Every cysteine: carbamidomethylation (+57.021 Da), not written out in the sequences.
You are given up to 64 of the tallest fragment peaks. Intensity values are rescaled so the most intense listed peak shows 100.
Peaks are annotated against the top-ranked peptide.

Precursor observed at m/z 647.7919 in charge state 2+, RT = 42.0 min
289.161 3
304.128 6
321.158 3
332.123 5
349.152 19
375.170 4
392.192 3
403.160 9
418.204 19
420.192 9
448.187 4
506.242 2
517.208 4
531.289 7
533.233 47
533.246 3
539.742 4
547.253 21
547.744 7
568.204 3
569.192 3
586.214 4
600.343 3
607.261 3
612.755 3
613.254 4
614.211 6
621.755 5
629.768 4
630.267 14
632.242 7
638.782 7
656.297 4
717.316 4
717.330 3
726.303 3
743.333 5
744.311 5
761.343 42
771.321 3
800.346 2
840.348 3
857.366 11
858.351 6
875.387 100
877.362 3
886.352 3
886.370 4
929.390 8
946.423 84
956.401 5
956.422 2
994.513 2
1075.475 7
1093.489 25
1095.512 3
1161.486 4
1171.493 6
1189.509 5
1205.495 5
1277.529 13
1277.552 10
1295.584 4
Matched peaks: 289.161 -> y2 | 321.158 -> a3 | 332.123 -> b3-NH3 | 349.152 -> b3 | 392.192 -> a4 | 403.160 -> b4-NH3 | 418.204 -> y3 | 420.192 -> b4 | 517.208 -> b5-NH3 | 533.233 -> y4 | 547.253 -> y9++ | 632.242 -> b6-NH3 | 638.782 -> prec-H2O++ | 743.333 -> y6-H2O | 744.311 -> y6-NH3 | 761.343 -> y6 | 857.366 -> y7-H2O | 858.351 -> y7-NH3 | 875.387 -> y7 | 877.362 -> b8 | 929.390 -> y8-NH3 | 946.423 -> y8 | 1075.475 -> y9-H2O | 1093.489 -> y9 | 1189.509 -> y10-H2O
Putative peptide: SNFANDLDENR (prob. 0.99)
Molecular formula: C52H79N17O22; Calculated monoisotopic mass: 1293.5586 Da; Mass error: +8.3 ppm; Share of listed intensity explained: 73%; Bond coverage: 7 of 10; Precursor neutral mass: 1293.569 Da

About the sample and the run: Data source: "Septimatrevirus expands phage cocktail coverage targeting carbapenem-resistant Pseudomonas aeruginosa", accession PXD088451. The proteins underwent trypsin digestion. Instrument = timsTOF HT.